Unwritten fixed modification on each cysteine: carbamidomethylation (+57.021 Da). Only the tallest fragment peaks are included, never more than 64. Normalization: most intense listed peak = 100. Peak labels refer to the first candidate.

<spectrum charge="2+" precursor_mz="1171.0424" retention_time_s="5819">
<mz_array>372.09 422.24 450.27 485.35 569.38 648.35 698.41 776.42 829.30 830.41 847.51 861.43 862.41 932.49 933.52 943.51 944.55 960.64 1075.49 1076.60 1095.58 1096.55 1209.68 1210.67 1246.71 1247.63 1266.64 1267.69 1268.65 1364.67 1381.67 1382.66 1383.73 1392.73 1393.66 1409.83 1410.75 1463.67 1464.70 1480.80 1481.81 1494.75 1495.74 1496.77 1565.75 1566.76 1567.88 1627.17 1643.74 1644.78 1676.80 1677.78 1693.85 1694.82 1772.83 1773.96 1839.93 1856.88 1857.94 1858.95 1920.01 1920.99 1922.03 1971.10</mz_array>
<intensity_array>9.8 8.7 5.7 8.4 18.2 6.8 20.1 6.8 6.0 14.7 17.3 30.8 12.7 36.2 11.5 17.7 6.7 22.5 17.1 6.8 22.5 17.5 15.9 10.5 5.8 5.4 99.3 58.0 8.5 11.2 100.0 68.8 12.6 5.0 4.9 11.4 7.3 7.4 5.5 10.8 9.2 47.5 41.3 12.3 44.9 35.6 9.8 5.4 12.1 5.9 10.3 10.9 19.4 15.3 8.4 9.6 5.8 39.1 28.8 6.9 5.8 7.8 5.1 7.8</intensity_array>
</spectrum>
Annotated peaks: 372.09: b3; 422.24: y4; 485.35: b4; 569.38: y5; 648.35: b5; 698.41: y6; 776.42: b6; 829.30: b7-H2O; 830.41: b7-NH3; 847.51: b7; 861.43: y7; 862.41: y7 13C; 932.49: y8; 933.52: y8 13C; 943.51: b8-NH3; 944.55: b8-NH3 13C; 960.64: b8; 1075.49: b9; 1076.60: b9 13C; 1095.58: y9; 1096.55: y9 13C; 1209.68: y10; 1210.67: y10 13C; 1246.71: b11; 1247.63: b11 13C; 1266.64: y11; 1267.69: y11 13C; 1364.67: y12-NH3; 1381.67: y12; 1382.66: y12 13C; 1392.73: b12-NH3; 1393.66: b12-NH3 13C; 1409.83: b12; 1410.75: b12 13C; 1463.67: b13-NH3; 1464.70: b13-NH3 13C; 1480.80: b13; 1481.81: b13 13C; 1494.75: y13; 1495.74: y13 13C; 1565.75: y14; 1566.76: y14 13C; 1643.74: b14; 1644.78: b14 13C; 1676.80: y15-NH3; 1677.78: y15-NH3 13C; 1693.85: y15; 1694.82: y15 13C; 1772.83: b15; 1773.96: b15 13C; 1839.93: y16-NH3; 1856.88: y16; 1857.94: y16 13C; 1920.01: b16; 1920.99: b16 13C
Best hit: NQEIYQALDGNYAYEFGAFK [0.99]
Monoisotopic mass: 2340.0699 Da; Precursor error: +0.2 ppm; Matched intensity: 94%; Backbone bonds with an ion: 14 of 19; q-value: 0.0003; Organism: Mesomycoplasma hyopneumoniae; Order taken from the database: N1-E3, G17-K20

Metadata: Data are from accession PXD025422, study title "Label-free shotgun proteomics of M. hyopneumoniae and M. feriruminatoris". The study covers Mesomycoplasma hyopneumoniae 232 and Mycoplasma feriruminatoris. The sample: strain: 232; material: cells; medium: Hayflick medium without glucose with 0.5% sodium pyruvate; time: 48 h growth. Proteolytic enzyme: trypsin. Instrument: LTQ Orbitrap Velos (fragmentation by CID). Low-resolution MS/MS; allow 0.5 m/z on fragment masses.